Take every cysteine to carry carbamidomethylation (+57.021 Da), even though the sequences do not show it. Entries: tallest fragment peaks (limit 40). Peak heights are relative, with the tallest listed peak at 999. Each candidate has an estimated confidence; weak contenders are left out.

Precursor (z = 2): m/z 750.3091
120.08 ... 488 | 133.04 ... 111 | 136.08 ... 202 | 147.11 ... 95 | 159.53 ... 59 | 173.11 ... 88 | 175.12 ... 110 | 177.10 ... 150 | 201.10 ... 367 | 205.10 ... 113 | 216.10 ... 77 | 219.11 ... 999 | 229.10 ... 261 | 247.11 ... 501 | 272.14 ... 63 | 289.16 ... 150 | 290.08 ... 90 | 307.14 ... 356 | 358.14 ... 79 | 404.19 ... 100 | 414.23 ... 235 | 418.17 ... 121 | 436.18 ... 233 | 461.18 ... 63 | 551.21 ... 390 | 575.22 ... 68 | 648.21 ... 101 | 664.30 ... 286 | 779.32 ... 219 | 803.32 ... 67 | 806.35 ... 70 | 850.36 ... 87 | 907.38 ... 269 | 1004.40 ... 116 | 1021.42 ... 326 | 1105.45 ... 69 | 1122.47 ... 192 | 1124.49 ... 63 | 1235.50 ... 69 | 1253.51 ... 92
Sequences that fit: {"[Acetyl]-GFMTNGADIDECK": "99%"}
Modifications: acetylation on the N-terminus
Elemental formula: C61H94N16O24S2
Backbone bonds with an ion: 11 of 12
Taxon: Homo sapiens
Order taken from the database: G1-F2
Annotation:
- Imm-F, 120.08
- Imm-C(cam), 133.04
- y1, 147.11
- int. TN, 216.10
- a2, 219.11
- b2-18, 229.10
- b2, 247.11
- int. EC, 290.08
- y2, 307.14
- int. NGAD, 358.14
- y3-18, 418.17
- y3, 436.18
- b4-18, 461.18
- y4, 551.21
- y5, 664.30
- y6, 779.32
- y7, 850.36
- y8, 907.38
- y9-17, 1004.40
- y9, 1021.42
- y10-17, 1105.45
- y10, 1122.47
- y11-18, 1235.50
- y11, 1253.51

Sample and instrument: The sample derives from Homo sapiens. Sample details: clinical group: histologically normal; time: adult; material: ovary; extract: SDS-PAGE gel protein fractionation; method: gel fractionation, LTQ Orbitrap Elite; fraction: 01. Peptides were produced with trypsin as the protease. Ion dissociation was performed by HCD.